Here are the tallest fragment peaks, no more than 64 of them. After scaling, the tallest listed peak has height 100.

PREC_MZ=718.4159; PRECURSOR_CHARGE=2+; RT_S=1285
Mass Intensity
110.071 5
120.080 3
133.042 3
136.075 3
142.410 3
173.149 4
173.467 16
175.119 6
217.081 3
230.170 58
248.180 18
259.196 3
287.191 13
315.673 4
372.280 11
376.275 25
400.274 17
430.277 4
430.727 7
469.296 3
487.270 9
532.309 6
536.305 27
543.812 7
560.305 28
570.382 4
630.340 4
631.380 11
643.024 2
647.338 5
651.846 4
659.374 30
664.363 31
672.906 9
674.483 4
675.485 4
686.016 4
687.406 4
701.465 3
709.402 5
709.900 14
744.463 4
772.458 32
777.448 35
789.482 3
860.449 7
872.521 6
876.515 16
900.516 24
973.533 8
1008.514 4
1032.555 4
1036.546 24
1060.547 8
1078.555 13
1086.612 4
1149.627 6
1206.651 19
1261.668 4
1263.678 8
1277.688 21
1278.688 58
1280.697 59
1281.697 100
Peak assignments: [(376.28, "y1 +K[TMT6plex]"), (536.31, "y2 +C[Carbamidomethyl]"), (664.36, "y3 +Q"), (777.45, "y4 +L"), (876.52, "y5 +V"), (1036.55, "y6 +C[Carbamidomethyl]"), (1149.63, "y7 +L"), (287.19, "b1 +[TMT6plex]-G"), (400.27, "b2 +L"), (560.31, "b3 +C[Carbamidomethyl]"), (659.37, "b4 +V"), (772.46, "b5 +L"), (900.52, "b6 +Q"), (1060.55, "b7 +C[Carbamidomethyl]"), (647.34, "y3-NH3"), (259.20, "a1"), (372.28, "a2"), (532.31, "a3"), (631.38, "a4"), (744.46, "a5"), (872.52, "a6"), (1032.56, "a7"), (709.40, "parent-H2O++"), (709.90, "parent-NH3++"), (133.04, "imm. C(cam)"), (230.17, "cleaved tag")]
Peptide candidates:
1. [TMT6plex]-GLC[Carbamidomethyl]VLQC[Carbamidomethyl]K[TMT6plex] 0.90
Elemental formula: C56[13C]8H112N14[15N]2O16S2 | Mass error: +5.6 ppm | Protein: ethanolamine-phosphate cytidylyltransferase (CTHT_0063050, G0SEA4) | Location: 311-318 | Taxon: Chaetomium thermophilum | Precursor neutral mass: 1434.817 Da

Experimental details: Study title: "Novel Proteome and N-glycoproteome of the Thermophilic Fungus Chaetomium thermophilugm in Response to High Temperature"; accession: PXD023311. This one is from Thermochaetoides thermophila. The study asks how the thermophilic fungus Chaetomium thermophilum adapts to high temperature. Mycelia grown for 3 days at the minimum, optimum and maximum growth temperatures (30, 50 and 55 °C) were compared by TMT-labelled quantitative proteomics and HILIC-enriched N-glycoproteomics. The sample: strain: CGMCC 3.17990; material: mycelium; medium: CCM medium; time: 3 days growth; temperature: 30, 50 and 55 °C mixed in one TMT set; fraction: 6. Digestion of the proteins employed trypsin. The measurements used Q Exactive Plus as the mass spectrometer and HCD for fragmentation.